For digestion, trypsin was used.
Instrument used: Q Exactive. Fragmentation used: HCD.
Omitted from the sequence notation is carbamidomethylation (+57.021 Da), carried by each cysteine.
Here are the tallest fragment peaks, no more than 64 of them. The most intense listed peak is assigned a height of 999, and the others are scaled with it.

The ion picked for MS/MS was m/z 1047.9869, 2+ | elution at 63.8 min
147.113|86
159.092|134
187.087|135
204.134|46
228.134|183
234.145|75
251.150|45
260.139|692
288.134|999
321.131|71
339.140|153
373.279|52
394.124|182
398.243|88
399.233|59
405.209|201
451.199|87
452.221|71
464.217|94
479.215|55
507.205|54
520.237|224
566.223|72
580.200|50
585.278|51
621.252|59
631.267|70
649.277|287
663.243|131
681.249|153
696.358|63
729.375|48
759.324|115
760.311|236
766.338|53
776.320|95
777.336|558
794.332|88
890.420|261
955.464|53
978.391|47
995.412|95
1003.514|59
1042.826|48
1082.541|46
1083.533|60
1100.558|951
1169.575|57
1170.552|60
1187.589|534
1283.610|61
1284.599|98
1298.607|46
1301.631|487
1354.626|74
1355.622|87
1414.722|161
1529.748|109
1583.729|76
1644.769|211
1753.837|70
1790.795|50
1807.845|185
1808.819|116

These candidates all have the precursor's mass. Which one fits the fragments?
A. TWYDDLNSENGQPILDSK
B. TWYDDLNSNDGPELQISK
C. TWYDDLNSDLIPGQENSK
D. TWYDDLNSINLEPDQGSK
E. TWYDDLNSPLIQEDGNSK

Candidate E, TWYDDLNSPLIQEDGNSK.

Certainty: firm
Explained peaks: 147.113 (y_1) | 159.092 (Imm-W) | 228.134 (int LN) | 234.145 (y_2) | 260.139 (a_2) | 288.134 (b_2) | 394.124 (int YDD) | 405.209 (y_4) | 451.199 (b_3) | 507.205 (int YDDL) | 520.237 (y_5) | 566.223 (b_4) | 580.200 (int WYDD) | 631.267 (y_6-H2O) | 649.277 (y_6) | 663.243 (b_5-H2O) | 681.249 (b_5) | 696.358 (int PLIQED) | 759.324 (y_7-H2O) | 760.311 (y_7-NH3) | 766.338 (a_6) | 776.320 (b_6-H2O) | 777.336 (y_7) | 794.332 (b_6) | 890.420 (y_8) | 978.391 (b_8-NH3) | 995.412 (b_8) | 1003.514 (y_9) | 1082.541 (y_10-H2O) | 1083.533 (y_10-NH3) | 1100.558 (y_10) | 1169.575 (y_11-H2O) | 1170.552 (y_11-NH3) | 1187.589 (y_11) | 1283.610 (y_12-H2O) | 1284.599 (y_12-NH3) | 1301.631 (y_12) | 1414.722 (y_13) | 1529.748 (y_14) | 1644.769 (y_15) | 1790.795 (y_16-NH3) | 1807.845 (y_16)